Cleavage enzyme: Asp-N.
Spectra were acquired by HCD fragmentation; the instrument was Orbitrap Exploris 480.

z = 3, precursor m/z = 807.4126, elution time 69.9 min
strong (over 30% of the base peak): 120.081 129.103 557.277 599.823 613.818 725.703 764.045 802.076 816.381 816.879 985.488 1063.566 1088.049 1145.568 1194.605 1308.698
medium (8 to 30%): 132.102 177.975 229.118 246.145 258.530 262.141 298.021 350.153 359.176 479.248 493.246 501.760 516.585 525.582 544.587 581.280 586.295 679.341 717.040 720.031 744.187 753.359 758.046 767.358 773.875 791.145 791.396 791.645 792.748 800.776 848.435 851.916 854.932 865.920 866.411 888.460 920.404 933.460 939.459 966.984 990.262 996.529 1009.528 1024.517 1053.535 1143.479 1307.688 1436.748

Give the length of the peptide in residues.
It has 20 residues.

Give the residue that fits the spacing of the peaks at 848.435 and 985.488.
The peaks are 137.053 apart, matching histidine (H) with residue mass 137.059.

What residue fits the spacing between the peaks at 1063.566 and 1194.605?
That is a gap of 131.039, so it matches methionine (M) (residue mass 131.040).

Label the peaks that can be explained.
* 557.277 = b9^2
* 613.818 = b10^2
* 1194.605 = y10
* 985.488 = b8
* 1088.049 = b18^2
* 1063.566 = y9
* 1308.698 = y11 13C
* 493.246 = b8^2
* 679.341 = b11^2
* 1307.688 = y11
* 229.118 = y2-NH3
* 586.295 = b5
* 132.102 = y1
* 966.984 = b16^2
* 848.435 = b7
* 1053.535 = y17^2
* 246.145 = y2

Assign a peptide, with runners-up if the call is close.
DKADRVYHQLMGHRPQLENL
Assignment confidence: near certain, 99%

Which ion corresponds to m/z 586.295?
The ion at m/z 586.295 is b5, corresponding to the first 5 residues (DKADR), charge 1+.